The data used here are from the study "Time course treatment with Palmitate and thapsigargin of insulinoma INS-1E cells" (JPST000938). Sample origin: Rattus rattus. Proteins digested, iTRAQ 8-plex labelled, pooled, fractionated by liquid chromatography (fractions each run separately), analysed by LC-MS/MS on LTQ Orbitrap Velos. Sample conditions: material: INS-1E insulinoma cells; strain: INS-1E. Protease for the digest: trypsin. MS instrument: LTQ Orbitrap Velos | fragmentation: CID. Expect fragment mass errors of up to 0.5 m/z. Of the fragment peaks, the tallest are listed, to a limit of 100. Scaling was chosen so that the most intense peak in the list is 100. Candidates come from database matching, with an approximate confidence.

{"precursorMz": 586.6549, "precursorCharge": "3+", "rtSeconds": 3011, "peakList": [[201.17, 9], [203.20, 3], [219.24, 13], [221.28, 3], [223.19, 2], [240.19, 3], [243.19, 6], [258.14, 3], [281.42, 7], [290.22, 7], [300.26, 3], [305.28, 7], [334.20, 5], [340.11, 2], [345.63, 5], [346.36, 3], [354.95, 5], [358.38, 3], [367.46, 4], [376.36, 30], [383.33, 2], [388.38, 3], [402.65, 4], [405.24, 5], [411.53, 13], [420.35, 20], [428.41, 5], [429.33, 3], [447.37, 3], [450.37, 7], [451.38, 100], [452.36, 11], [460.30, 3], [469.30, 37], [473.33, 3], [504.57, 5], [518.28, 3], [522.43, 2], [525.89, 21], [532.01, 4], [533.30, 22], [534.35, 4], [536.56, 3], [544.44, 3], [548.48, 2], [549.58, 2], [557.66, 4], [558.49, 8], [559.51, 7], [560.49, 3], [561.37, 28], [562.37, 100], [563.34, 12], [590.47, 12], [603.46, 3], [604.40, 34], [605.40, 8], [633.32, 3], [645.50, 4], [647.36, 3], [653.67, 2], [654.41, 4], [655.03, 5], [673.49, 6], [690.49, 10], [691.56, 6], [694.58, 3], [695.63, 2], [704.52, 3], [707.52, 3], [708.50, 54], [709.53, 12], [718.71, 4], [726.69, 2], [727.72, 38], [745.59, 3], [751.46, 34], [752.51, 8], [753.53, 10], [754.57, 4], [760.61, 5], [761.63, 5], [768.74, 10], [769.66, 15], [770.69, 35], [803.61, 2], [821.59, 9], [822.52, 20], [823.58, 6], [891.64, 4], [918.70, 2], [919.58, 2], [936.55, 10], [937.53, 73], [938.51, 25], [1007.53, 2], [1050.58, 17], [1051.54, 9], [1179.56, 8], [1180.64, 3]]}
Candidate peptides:
1) [iTRAQ8plex]-DLAM[Oxidation]ADLEQK[iTRAQ8plex], high, 99%
Calculated monoisotopic mass: 1756.9491 Da
Mass error: -3.5 ppm
Backbone bonds with an ion: 9 of 9
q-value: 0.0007
Precursor neutral mass: 1756.943 Da
Peak identities: 376.36 is b4²⁺, 411.53 is y4²⁺ or b5²⁺, 420.35 is b1, 451.38 is y1, 452.36 is y1 M+1, 525.89 is b7²⁺, 533.30 is b2, 534.35 is b2 M+1, 561.37 is y2-H2O, 562.37 is y2-NH3, 563.34 is y2-NH3 M+1, 590.47 is b8²⁺, 604.40 is b3, 605.40 is b3 M+1, 654.41 is b9²⁺, 690.49 is y3-H2O, 708.50 is y3, 709.53 is y3 M+1, 751.46 is b4, 752.51 is b4 M+1, 821.59 is y4, 822.52 is b5, 823.58 is b5 M+1, 936.55 is y5, 937.53 is b6, 938.51 is b6 M+1, 1007.53 is y6, 1050.58 is b7, 1051.54 is b7 M+1, 1179.56 is b8, 1180.64 is b8 M+1